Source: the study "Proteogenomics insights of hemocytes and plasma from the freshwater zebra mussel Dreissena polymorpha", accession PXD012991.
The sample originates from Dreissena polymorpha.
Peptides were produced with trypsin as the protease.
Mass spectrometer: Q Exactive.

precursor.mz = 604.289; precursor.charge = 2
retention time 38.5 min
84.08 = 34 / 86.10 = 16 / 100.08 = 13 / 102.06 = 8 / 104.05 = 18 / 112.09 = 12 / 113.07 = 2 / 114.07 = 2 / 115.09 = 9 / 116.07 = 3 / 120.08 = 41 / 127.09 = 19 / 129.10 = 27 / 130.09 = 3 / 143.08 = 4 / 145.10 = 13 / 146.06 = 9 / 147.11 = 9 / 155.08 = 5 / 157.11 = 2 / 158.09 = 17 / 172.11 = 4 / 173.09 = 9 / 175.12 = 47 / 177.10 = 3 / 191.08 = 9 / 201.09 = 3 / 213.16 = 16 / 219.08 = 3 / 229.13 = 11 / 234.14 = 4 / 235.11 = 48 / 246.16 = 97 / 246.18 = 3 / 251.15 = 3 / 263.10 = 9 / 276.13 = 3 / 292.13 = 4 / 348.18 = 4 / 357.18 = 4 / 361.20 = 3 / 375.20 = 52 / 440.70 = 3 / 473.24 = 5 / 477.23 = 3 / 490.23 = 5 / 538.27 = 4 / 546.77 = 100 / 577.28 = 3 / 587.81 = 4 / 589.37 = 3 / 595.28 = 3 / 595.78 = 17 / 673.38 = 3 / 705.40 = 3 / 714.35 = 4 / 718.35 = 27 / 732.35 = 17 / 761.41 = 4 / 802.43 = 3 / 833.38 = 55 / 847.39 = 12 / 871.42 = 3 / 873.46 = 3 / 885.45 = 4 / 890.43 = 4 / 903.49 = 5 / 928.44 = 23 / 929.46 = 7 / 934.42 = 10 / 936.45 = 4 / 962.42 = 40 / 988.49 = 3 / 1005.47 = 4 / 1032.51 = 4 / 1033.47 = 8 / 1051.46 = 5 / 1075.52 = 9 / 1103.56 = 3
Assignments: y1 +R at 175.12; y2 +A at 246.16; y3 +E at 375.20; y4 +D at 490.23; y6 +EL at 732.35; y8++ +GR at 473.24; y9++ +F at 546.77; b2 +DF at 263.10; b6 at 718.35; b7 +D at 833.38; b8 +E at 962.42; y1-H2O at 157.11; y1-NH3 at 158.09; y2-NH3 at 229.13; y3-H2O at 357.18; y7-NH3 at 871.42; y8-NH3 at 928.44; y9-NH3 at 1075.52; y9-NH3++ at 538.27; a2 at 235.11; a3 at 292.13; a8 at 934.42; prec-H2O++ at 595.28; prec-NH3++ at 595.78; internal EA-CO at 173.09; internal EA at 201.09; internal FGR at 361.20; imm. L/I at 86.10; imm. E at 102.06; imm. R-NH3 at 112.09; imm. F at 120.08
Sequence: DFGRELDEAR, near certain, 99%
Modified residues: none | Elemental formula: C50H78N16O19 | Calculated monoisotopic mass: 1206.5629 Da | Backbone bonds with an ion: 7 of 9 | Source protein: Myosin motor domain-containing protein (DPMN_026642, A0A9D4RDQ0) | Position in protein: 1549-1558 | Neutral mass: 1206.563 Da | Residues the ladder does not order: G3-R4, E5-L6